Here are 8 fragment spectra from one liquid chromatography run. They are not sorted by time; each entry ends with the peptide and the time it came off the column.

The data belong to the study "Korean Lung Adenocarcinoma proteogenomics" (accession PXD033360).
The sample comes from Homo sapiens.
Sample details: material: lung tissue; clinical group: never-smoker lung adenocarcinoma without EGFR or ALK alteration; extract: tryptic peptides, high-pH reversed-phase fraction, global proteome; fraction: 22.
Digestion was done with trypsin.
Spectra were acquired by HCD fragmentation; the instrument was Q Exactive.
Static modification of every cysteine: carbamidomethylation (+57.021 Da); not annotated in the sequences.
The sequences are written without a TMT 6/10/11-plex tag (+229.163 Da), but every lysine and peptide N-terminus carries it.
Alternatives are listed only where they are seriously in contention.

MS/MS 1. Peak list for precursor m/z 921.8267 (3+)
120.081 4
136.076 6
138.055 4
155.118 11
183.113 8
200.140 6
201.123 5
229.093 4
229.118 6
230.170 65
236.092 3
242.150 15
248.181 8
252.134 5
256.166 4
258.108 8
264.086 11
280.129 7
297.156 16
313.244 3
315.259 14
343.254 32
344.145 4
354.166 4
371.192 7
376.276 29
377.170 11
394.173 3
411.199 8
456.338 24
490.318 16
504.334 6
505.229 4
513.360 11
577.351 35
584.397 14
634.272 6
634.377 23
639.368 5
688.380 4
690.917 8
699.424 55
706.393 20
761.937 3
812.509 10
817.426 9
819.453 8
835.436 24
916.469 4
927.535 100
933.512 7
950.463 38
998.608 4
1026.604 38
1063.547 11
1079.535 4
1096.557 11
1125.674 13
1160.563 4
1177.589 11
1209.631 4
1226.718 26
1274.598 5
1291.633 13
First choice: ILGADLDVVM[Oxidation]SLNNLDEESNK - fairly confident
Marked peaks: y1 = 376.28, y2 = 490.32, y3 = 577.35, y4 = 706.39, y5 = 835.44, y6 = 950.46, y7 = 1063.55, y8 = 1177.59, y9 = 1291.63, b1 = 343.25, b2 = 456.34, b3 = 513.36, b4 = 584.40, b5 = 699.42, b6 = 812.51, b7 = 927.54, b8 = 1026.60, b9 = 1125.67, y4-18 = 688.38, y5-18 = 817.43, y8-17 = 1160.56, y9-17 = 1274.60, a1 = 315.26, a8 = 998.61, int. SL-18 = 183.11, int. SL = 201.12, int. NN = 229.09, int. DL = 229.12, int. LGA = 242.15, int. DLD = 344.15, whole tag = 230.17
Eluted at 166.1 min

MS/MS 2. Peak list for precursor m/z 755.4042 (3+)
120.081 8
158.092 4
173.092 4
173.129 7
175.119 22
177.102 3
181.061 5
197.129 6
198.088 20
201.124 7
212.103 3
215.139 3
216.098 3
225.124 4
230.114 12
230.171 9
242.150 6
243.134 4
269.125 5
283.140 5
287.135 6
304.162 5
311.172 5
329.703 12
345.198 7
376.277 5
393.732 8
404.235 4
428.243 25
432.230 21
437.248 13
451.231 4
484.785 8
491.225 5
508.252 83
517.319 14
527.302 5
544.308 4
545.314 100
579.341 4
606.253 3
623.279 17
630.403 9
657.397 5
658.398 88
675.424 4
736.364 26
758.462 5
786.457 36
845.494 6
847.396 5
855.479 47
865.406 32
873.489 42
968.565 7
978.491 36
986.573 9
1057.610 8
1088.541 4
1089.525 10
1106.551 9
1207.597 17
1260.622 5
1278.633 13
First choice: DSLIQSLATQLELDGFER - confident
Marked peaks: y1 = 175.12, y2 = 304.16, y3 = 451.23, y4 = 508.25, y5 = 623.28, y6 = 736.36, y7 = 865.41, y8 = 978.49, y9 = 1106.55, y10 = 1207.60, y11 = 1278.63, b1 = 345.20, b2 = 432.23, b3 = 545.31, b4 = 658.40, b5 = 786.46, b6 = 873.49, b7 = 986.57, b8 = 1057.61, y1-17 = 158.09, y2-17 = 287.14, y4-17 = 491.23, y5-17 = 606.25, y7-18 = 847.40, y9-18 = 1088.54, y9-17 = 1089.53, y11-18 = 1260.62, b3-18 = 527.30, b6-18 = 855.48, b7-18 = 968.57, a2 = 404.24, a3 = 517.32, a4 = 630.40, a5 = 758.46, a6 = 845.49, int. AT = 173.09, int. SL-28 = 173.13, int. QS-18 = 198.09, int. SL = 201.12, int. TQ-18 = 212.10, int. LE-28 = 215.14, int. QS = 216.10, int. LE-18 = 225.12, int. TQ = 230.11, int. IQ = 242.15, int. LE = 243.13, imm(F) = 120.08, whole tag = 230.17
Eluted at 180.8 min

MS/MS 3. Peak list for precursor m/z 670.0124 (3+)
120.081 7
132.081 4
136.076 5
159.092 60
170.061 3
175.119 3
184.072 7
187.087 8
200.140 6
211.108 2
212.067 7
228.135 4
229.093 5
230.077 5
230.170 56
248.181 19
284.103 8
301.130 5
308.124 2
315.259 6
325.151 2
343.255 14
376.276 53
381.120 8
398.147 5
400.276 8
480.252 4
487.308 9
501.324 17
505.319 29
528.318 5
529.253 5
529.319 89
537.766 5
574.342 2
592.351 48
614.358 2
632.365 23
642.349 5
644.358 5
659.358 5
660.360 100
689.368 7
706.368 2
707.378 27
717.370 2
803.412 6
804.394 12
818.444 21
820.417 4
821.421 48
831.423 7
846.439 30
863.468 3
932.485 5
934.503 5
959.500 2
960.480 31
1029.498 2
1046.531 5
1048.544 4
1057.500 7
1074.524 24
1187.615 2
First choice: LGEMWNNLNDSEK - confident
Marked peaks: y1 = 376.28, y2 = 505.32, y3 = 592.35, y4 = 707.38, y5 = 821.42, y6 = 934.50, y7 = 1048.54, b1 = 343.26, b2 = 400.28, b3 = 529.32, b4 = 660.36, b5 = 846.44, b6 = 960.48, b7 = 1074.52, b8 = 1187.62, y2-18 = 487.31, y3-18 = 574.34, y4-18 = 689.37, y5-18 = 803.41, y5-17 = 804.39, b4-18 = 642.35, b7-17 = 1057.50, a1 = 315.26, a3 = 501.32, a4 = 632.37, a5 = 818.44, a6 = 932.49, a7 = 1046.53, int. NL-28 = 200.14, int. NL = 228.14, int. NN = 229.09, int. ND = 230.08, int. WN = 301.13, imm(W) = 159.09, whole tag = 230.17
Eluted at 159.4 min

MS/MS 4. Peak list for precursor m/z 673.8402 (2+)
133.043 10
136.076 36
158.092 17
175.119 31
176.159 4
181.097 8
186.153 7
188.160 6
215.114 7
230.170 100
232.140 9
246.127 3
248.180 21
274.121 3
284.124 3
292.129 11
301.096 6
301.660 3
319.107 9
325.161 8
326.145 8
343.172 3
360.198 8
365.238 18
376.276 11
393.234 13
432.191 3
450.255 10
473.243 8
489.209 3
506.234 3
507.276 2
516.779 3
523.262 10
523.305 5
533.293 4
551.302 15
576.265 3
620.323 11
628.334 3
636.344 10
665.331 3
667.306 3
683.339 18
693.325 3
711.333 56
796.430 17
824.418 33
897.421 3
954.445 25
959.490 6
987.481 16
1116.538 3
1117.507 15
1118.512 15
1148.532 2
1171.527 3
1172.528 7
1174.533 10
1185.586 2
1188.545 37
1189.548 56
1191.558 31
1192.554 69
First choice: YGTCIYQGR - confident
Marked peaks: y1 = 175.12, y2 = 232.14, y3 = 360.20, y4 = 523.26, y5 = 636.34, y7 = 897.42, y8 = 954.45, b1 = 393.23, b2 = 450.26, b3 = 551.30, b4 = 711.33, b5 = 824.42, b6 = 987.48, y1-17 = 158.09, y2-17 = 215.11, y3-17 = 343.17, y4-17 = 506.23, b3-18 = 533.29, b4-18 = 693.33, a1 = 365.24, a3 = 523.31, a4 = 683.34, a6 = 959.49, p-17^2 = 665.33, int. GTC-18 = 301.10, int. GTC = 319.11, int. GTCI = 432.19, imm(C(cam)) = 133.04, imm(Y) = 136.08, whole tag = 230.17
Eluted at 111.7 min

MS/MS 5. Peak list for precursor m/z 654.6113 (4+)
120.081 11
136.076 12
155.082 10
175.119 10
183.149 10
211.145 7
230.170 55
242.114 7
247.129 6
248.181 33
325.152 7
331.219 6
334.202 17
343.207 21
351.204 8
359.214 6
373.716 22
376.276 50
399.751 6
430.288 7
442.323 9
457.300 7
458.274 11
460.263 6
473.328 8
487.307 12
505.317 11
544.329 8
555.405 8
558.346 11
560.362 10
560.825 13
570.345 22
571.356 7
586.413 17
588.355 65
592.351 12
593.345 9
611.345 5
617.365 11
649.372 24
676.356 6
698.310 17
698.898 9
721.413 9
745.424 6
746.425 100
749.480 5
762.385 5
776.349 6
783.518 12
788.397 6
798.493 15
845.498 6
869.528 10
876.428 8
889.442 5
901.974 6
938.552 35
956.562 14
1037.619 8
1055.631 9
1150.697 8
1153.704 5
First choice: TVGTPIASVPGSTNTGTVPGSEK - confident
Marked peaks: y1 = 376.28, y2 = 505.32, y3 = 592.35, y4 = 649.37, y5 = 746.43, y5^2 = 373.72, y6 = 845.50, b1 = 331.22, b2 = 430.29, b3 = 487.31, b4 = 588.36, b6 = 798.49, b7 = 869.53, b8 = 956.56, b9 = 1055.63, b4-18 = 570.35, b8-18 = 938.55, b9-18 = 1037.62, a4 = 560.36, int. PG = 155.08, int. PI-28 = 183.15, int. PI = 211.15, int. PGS = 242.11, whole tag = 230.17
Likely interfering peptide: NLTYPLK/2 at m/z 653.91, with b2 = 457.30, b3 = 558.35, y3 = 586.41, b4 = 721.41, y4 = 749.48
Eluted at 139.3 min

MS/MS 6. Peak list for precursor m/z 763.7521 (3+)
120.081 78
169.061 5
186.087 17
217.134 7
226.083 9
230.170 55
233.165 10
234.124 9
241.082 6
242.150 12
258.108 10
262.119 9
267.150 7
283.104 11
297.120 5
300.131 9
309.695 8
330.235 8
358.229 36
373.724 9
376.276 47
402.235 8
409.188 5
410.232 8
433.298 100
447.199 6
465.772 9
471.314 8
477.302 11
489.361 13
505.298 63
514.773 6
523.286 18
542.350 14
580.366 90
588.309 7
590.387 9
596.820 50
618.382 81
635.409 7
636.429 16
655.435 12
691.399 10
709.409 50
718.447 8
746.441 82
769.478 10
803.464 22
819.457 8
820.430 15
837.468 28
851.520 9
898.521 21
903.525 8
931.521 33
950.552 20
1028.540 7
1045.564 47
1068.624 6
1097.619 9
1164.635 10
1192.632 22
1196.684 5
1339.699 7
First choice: QFLQGQNFFLQEFGK - confident
Marked peaks: y1 = 376.28, y2 = 433.30, y3 = 580.37, y4 = 709.41, y5 = 837.47, y6 = 950.55, y7 = 1097.62, b1 = 358.23, b2 = 505.30, b3 = 618.38, b4 = 746.44, b5 = 803.46, b6 = 931.52, b7 = 1045.56, b8 = 1192.63, b9 = 1339.70, y4-18 = 691.40, y5-18 = 819.46, y5-18^2 = 410.23, b7-17 = 1028.54, a1 = 330.24, a2 = 477.30, a3 = 590.39, a4 = 718.45, a6 = 903.53, a8 = 1164.64, int. QG = 186.09, int. NF-28 = 234.12, int. LQ = 242.15, int. QE = 258.11, int. NF = 262.12, int. GQN = 300.13, int. NFF = 409.19, int. GQNF = 447.20, imm(F) = 120.08, whole tag = 230.17
Eluted at 174.7 min

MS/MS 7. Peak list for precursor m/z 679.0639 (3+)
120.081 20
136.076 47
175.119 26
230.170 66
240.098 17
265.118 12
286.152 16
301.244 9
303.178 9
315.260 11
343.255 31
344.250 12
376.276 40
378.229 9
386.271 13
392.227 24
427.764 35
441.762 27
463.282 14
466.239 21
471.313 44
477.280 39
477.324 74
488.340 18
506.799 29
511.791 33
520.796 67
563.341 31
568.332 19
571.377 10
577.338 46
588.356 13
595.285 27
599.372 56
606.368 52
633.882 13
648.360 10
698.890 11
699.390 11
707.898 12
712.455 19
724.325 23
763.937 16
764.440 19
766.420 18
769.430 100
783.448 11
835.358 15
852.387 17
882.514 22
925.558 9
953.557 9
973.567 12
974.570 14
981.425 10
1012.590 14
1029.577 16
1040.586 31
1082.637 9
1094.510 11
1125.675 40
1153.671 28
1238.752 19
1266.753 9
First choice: RPWNVASLIYETK - confident
Marked peaks: y1 = 376.28, y2 = 477.32, y3 = 606.37, y4 = 769.43, y7 = 1082.64, b1 = 386.27, b4 = 783.45, b4^2 = 392.23, b5 = 882.51, b5^2 = 441.76, b6 = 953.56, b6^2 = 477.28, b7 = 1040.59, b7^2 = 520.80, b8 = 1153.67, b8^2 = 577.34, b9 = 1266.75, b9^2 = 633.88, y3-18 = 588.36, b4-17 = 766.42, b7-18^2 = 511.79, b8-18^2 = 568.33, a6 = 925.56, a7 = 1012.59, a8 = 1125.68, a9 = 1238.75, imm(Y) = 136.08, whole tag = 230.17
Likely interfering peptide: LQQLFNHTM[Oxidation]FILEQEEYQR/4 at m/z 678.85, with y1 = 175.12, y2 = 303.18, y3 = 466.24, b2 = 471.31, y4 = 595.29, b3 = 599.37, b4 = 712.46, y5 = 724.33, y6 = 852.39, b6 = 973.57, y7 = 981.43, y8 = 1094.51
Eluted at 158.5 min

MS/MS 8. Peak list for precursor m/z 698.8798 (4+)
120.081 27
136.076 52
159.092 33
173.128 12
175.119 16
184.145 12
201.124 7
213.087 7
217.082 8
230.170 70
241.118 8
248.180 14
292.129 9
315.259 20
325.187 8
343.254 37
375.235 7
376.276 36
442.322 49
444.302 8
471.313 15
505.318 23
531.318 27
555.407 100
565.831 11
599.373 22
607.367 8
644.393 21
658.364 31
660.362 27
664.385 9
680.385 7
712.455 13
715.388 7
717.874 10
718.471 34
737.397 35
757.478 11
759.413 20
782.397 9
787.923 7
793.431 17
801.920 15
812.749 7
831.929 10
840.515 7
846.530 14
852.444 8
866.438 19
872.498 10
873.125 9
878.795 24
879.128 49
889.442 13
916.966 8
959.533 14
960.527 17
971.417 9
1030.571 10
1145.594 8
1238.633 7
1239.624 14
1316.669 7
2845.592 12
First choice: LQQLFRDVEDEETWIREK - confident
Marked peaks: y1 = 376.28, y2 = 505.32, y6^2 = 531.32, y8^2 = 660.36, y9^2 = 717.87, y10^2 = 782.40, y11^2 = 831.93, y12^2 = 889.44, b1 = 343.25, b2 = 471.31, b3 = 599.37, b4 = 712.46, b7^2 = 565.83, b10^2 = 737.40, b11^2 = 801.92, b12^2 = 866.44, b13^2 = 916.97, y3-17 = 644.39, y4-17 = 757.48, a1 = 315.26, imm(F) = 120.08, imm(W) = 159.09, whole tag = 230.17
Eluted at 170.7 min